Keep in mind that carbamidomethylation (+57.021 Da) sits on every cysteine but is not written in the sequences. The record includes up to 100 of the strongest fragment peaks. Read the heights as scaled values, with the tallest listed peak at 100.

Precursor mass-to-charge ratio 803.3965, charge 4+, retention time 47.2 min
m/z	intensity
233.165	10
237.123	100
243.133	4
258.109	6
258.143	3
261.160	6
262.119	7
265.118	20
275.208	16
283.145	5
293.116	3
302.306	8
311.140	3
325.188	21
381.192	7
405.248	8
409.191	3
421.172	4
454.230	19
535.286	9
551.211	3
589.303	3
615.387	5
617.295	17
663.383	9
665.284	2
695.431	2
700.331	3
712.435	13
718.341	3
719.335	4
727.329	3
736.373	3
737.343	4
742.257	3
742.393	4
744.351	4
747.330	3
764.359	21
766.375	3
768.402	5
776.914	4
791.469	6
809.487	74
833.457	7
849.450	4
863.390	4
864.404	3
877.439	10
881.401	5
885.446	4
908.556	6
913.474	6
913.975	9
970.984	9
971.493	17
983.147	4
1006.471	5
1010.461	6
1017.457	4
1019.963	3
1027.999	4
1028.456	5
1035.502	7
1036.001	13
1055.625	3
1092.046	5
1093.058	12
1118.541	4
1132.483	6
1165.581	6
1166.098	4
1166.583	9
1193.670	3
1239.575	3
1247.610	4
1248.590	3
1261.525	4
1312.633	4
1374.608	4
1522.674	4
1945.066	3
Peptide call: TYPVQEYFLEDCIQMTHFVPPPKDKK
Assignment confidence: near certain
Theoretical neutral mass: 3209.5566 Da; Precursor mass error: +0.1 ppm
Ion assignments:
233.165	internal-FL-CO
237.123	a2
243.133	internal-LE
258.109	internal-QE
261.160	internal-FL
265.118	b2
275.208	y2
283.145	internal-YF-CO
293.116	internal-EY
311.140	internal-YF
325.188	internal-PVQ
405.248	y7 2+
421.172	internal-QEY
454.230	internal-PVQE
535.286	internal-PPPKD
589.303	b5
615.387	y5
617.295	internal-PVQEY
663.383	internal-PPPKDK
700.331	b6-H2O
712.435	y6
718.341	b6
764.359	internal-PVQEYF
768.402	y13-NH3 2+
776.914	y13 2+
791.469	y7-H2O
809.487	y7
833.457	y14 2+
863.390	b7-H2O
881.401	b7
908.556	y8
913.474	y15 2+
913.975	y15 2+ iso1
970.984	y16 2+
971.493	y16 2+ iso1
1010.461	b8-H2O
1028.456	b8
1035.502	y17 2+
1036.001	y17 2+ iso1
1055.625	y9
1092.046	y18 2+
1165.581	y19 2+

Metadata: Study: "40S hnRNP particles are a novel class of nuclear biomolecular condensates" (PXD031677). Species sampled: Homo sapiens. Protein digestion was performed with trypsin.